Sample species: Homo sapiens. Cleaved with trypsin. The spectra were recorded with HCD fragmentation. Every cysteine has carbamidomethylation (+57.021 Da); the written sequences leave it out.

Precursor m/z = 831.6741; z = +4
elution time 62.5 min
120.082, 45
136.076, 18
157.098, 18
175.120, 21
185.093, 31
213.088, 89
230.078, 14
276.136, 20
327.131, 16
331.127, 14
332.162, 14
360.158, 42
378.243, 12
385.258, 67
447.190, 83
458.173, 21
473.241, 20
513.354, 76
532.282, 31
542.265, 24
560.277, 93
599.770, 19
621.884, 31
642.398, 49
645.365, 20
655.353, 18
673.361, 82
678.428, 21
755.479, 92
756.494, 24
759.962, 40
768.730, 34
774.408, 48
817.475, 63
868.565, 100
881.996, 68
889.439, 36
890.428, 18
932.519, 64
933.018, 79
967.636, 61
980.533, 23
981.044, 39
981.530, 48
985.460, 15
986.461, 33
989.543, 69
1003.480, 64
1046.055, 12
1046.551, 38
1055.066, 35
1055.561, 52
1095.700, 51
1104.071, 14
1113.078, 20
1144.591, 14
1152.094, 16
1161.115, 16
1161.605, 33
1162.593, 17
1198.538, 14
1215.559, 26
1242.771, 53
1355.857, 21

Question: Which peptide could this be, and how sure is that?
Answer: SPFDIITDNPDMNTEDYLFQVILEKPIR (95%)

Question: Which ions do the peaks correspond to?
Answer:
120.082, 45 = immonium F
136.076, 18 = immonium Y
157.098, 18 = a2+
175.120, 21 = y1+
185.093, 31 = b2+
213.088, 89 = int PD
230.078, 14 = int DN
276.136, 20 = int FQ
327.131, 16 = int DNP
331.127, 14 = int TDN
332.162, 14 = b3+
360.158, 42 = int PFD
378.243, 12 = y6++
385.258, 67 = y3+
447.190, 83 = b4+
458.173, 21 = int NPDM
473.241, 20 = int PFDI
513.354, 76 = y4+
532.282, 31 = a5+
542.265, 24 = b5-H2O+
560.277, 93 = b5+
599.770, 19 = ?
621.884, 31 = y10++
642.398, 49 = y5+
645.365, 20 = a6+
655.353, 18 = b6-H2O+
673.361, 82 = b6+
678.428, 21 = y11++
755.479, 92 = y6+
756.494, 24 = ?
759.962, 40 = y12++
768.730, 34 = ?
774.408, 48 = b7+
817.475, 63 = y13++
868.565, 100 = y7+
881.996, 68 = y14++
889.439, 36 = b8+
890.428, 18 = ?
932.519, 64 = y15++
933.018, 79 = y15++ 13C
967.636, 61 = y8+
980.533, 23 = y16-H2O++
981.044, 39 = ?
981.530, 48 = ?
985.460, 15 = b9-H2O+
986.461, 33 = b9-NH3+
989.543, 69 = y16++
1003.480, 64 = b9+
1046.055, 12 = y17-H2O++
1046.551, 38 = y17-NH3++
1055.066, 35 = y17++
1055.561, 52 = y17++ 13C
1095.700, 51 = y9+
1104.071, 14 = y18-NH3++
1113.078, 20 = ?
1144.591, 14 = ?
1152.094, 16 = y19-H2O++
1161.115, 16 = ?
1161.605, 33 = ?
1162.593, 17 = ?
1198.538, 14 = b11-NH3+
1215.559, 26 = b11+
1242.771, 53 = y10+
1355.857, 21 = y11+